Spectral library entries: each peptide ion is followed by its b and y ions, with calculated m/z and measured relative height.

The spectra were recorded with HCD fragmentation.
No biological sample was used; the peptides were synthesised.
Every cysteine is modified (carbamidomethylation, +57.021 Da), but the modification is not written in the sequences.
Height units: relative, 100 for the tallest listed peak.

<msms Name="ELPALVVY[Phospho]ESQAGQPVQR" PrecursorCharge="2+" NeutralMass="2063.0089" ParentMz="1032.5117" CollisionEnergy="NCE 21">
<mz>175.1190 303.1775 411.2238 499.2987 524.3079 623.3763 627.3573 684.3787 722.4447 755.4158 827.4034 883.4744 911.4484 965.4744 970.5065 1094.5170 1099.5491 1181.5490 1309.6075 1342.5787 1380.6447 1437.6661 1441.6471 1540.7156 1565.7247</mz>
<intensity>11 11 3 100 13 23 12 34 20 28 2 11 80 10 15 11 14 8 16 20 24 3 30 12 37</intensity>
<assignment>"y1" "y2" "b4" "y4" "b5" "b6" "y5" "y6" "b7" "y7" "y14++" "y8" "y16++" "b8" "y9" "b9" "y10" "b10" "b11" "y11" "b12" "b13" "y12" "y13" "b14"</assignment>
</msms>

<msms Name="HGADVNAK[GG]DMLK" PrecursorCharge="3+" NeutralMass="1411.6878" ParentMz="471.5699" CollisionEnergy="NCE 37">
<mz>147.1128 195.0876 260.1969 266.1248 381.1517 391.2374 410.2233 480.2201 506.2643 594.2631 638.3217 665.3002 748.4022 819.4393 933.4822</mz>
<intensity>49 28 20 18 100 17 2 44 31 20 3 19 16 17 3</intensity>
<assignment>"y1" "b2" "y2" "b3" "b4" "y3" "y6++" "b5" "y4" "b6" "y11++" "b7" "y5" "y6" "y7"</assignment>
</msms>

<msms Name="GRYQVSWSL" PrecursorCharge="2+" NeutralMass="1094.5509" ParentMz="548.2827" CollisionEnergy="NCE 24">
<mz>132.1019 214.1299 219.1339 346.1797 377.1932 405.2133 439.2194 482.7354 492.2453 505.2518 591.3137 604.3202 691.3522 877.4315 964.4636</mz>
<intensity>25 2 84 4 1 13 13 25 9 9 2 44 50 100 41</intensity>
<assignment>"y1" "b2" "y2" "b6++" "b3" "y3" "b7++" "b8++" "y4" "b4" "y5" "b5" "b6" "b7" "b8"</assignment>
</msms>

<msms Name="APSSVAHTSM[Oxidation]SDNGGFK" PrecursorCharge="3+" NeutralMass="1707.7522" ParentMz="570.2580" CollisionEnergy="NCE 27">
<mz>147.1128 169.0972 256.1292 442.2296 522.2671 530.2242 598.7537 634.2722 637.2940 683.8065 724.3260 727.3224 770.8384 819.3649 871.3615 958.3935 1059.4412</mz>
<intensity>1 17 4 1 4 3 7 11 1 11 6 25 100 15 3 6 6</intensity>
<assignment>"y1" "b2" "b3" "b5" "y5" "y10++" "y11++" "y12++" "y6" "y13++" "y7" "y14++" "y15++" "y16++" "y8" "y9" "y10"</assignment>
</msms>

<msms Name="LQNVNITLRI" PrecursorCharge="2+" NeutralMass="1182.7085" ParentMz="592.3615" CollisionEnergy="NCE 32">
<mz>132.1019 242.1499 288.2030 356.1928 401.2871 455.2613 502.3347 526.8142 615.4188 682.3882 729.4617 828.5302 942.5731 1070.6317</mz>
<intensity>2 43 7 18 6 3 27 12 14 2 54 23 100 4</intensity>
<assignment>"y1" "b2" "y2" "b3" "y3" "b4" "y4" "b9++" "y5" "b6" "y6" "y7" "y8" "y9"</assignment>
</msms>

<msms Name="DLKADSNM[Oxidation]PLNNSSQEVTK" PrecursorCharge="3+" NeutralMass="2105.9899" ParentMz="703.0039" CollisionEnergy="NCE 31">
<mz>147.1128 229.1183 248.1605 347.2289 357.2133 372.6798 428.2504 446.1975 476.2715 494.7238 543.2773 551.2659 604.3301 608.8120 630.3093 665.3088 682.3297 691.3621 744.3522 752.3408 778.3941 891.3876 892.4371 939.9467 988.4404 1006.4800 1101.5245 1119.5641 1215.5674 1216.6168</mz>
<intensity>14 12 31 16 2 9 11 91 8 5 14 4 6 45 13 4 9 27 63 6 37 58 54 2 6 100 6 11 2 40</intensity>
<assignment>"y1" "b2" "y2" "y3" "b3" "b7++" "b4" "b8++" "y4" "b9++" "b5" "b10++" "y5" "y11++" "b6" "b12++" "y12++" "y6" "b7" "b14++" "y7" "b8" "y8" "y17++" "b9" "y9" "b10" "y10" "b11" "y11"</assignment>
</msms>

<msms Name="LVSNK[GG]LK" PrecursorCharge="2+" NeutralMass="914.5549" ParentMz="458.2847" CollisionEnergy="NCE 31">
<mz>147.1128 213.1598 260.1969 401.7427 502.3347 616.3777 656.3726 703.4097 802.4781</mz>
<intensity>24 16 23 7 24 7 5 100 23</intensity>
<assignment>"y1" "b2" "y2" "y6++" "y3" "y4" "b5" "y5" "y6"</assignment>
</msms>

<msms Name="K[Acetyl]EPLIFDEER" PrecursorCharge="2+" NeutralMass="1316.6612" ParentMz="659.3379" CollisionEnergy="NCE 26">
<mz>175.1190 300.1554 304.1616 397.2082 433.2041 509.7638 548.2311 623.3763 695.2995 808.3835 921.4677 1018.5204 1147.5630</mz>
<intensity>1 40 2 2 3 52 4 5 19 15 4 100 2</intensity>
<assignment>"y1" "b2" "y2" "b3" "y3" "y8++" "y4" "b5" "y5" "y6" "y7" "y8" "y9"</assignment>
</msms>

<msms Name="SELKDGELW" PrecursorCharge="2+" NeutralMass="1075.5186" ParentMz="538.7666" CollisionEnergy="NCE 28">
<mz>205.0972 217.0819 318.1812 330.1660 380.1796 458.2609 573.2878 619.2722 630.3093 747.3672 759.3519 860.4512 872.4360 989.4938</mz>
<intensity>100 37 21 6 1 2 6 1 3 20 39 55 63 2</intensity>
<assignment>"y1" "b2" "y2" "b3" "b7++" "b4" "b5" "y5" "b6" "y6" "b7" "y7" "b8" "y8"</assignment>
</msms>

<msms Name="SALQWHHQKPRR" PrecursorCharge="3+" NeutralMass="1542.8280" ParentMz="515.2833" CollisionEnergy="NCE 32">
<mz>159.0764 175.1190 214.6400 272.1605 278.6875 342.7168 400.2191 411.2463 428.2728 479.7757 556.3678 572.8154 586.2984 636.8447 684.4264 685.3654 693.3867 723.3573 728.9053 821.4853 958.5442</mz>
<intensity>24 24 3 11 3 8 4 36 6 55 2 100 4 83 3 8 73 1 7 4 2</intensity>
<assignment>"b2" "y1" "y3++" "b3" "y4++" "y5++" "b4" "y6++" "y3" "y7++" "y4" "y8++" "b5" "y9++" "y5" "b11++" "y10++" "b6" "y11++" "y6" "y7"</assignment>
</msms>

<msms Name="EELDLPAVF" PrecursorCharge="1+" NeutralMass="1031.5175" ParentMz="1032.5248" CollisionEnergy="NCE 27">
<mz>166.0863 259.0925 265.1547 336.1918 372.1765 433.2445 487.2035 546.3286 600.2875 697.3403 768.3774 867.4458</mz>
<intensity>1 9 17 3 6 100 30 7 19 3 7 15</intensity>
<assignment>"y1" "b2" "y2" "y3" "b3" "y4" "b4" "y5" "b5" "b6" "b7" "b8"</assignment>
</msms>

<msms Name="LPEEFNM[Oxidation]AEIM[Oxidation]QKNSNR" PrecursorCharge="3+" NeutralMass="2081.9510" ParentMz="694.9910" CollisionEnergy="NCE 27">
<mz>175.1190 211.1441 340.1867 376.1939 447.2165 469.2293 490.2368 503.7585 568.2798 603.7984 616.2977 618.3318 677.3161 734.3376 746.3904 807.8718 872.3931 893.4258 936.9144 948.4131 985.4407 1006.5098 1077.4557</mz>
<intensity>6 41 24 12 24 24 47 47 12 29 12 24 18 53 29 65 76 24 100 6 41 18 18</intensity>
<assignment>"y1" "b2" "b3" "y3" "y7++" "b4" "y4" "y8++" "y9++" "y10++" "b5" "y5" "y11++" "y12++" "y6" "y13++" "y14++" "y7" "y15++" "b8" "y16++" "y8" "b9"</assignment>
</msms>

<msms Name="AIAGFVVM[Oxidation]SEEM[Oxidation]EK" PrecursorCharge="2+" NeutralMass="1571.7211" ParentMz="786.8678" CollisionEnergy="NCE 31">
<mz>147.1128 185.1284 256.1656 313.1870 423.1908 458.1754 460.2554 507.7096 552.2334 557.2438 559.3239 658.3923 681.2760 694.8073 768.3080 915.3434 1014.4118 1113.4802 1317.5701 1388.6072</mz>
<intensity>8 69 17 20 20 6 18 10 21 2 11 2 13 2 59 72 100 51 18 17</intensity>
<assignment>"y1" "b2" "b3" "b4" "y3" "y7++" "b5" "y8++" "y4" "y9++" "b6" "b7" "y5" "y12++" "y6" "y7" "y8" "y9" "y11" "y12"</assignment>
</msms>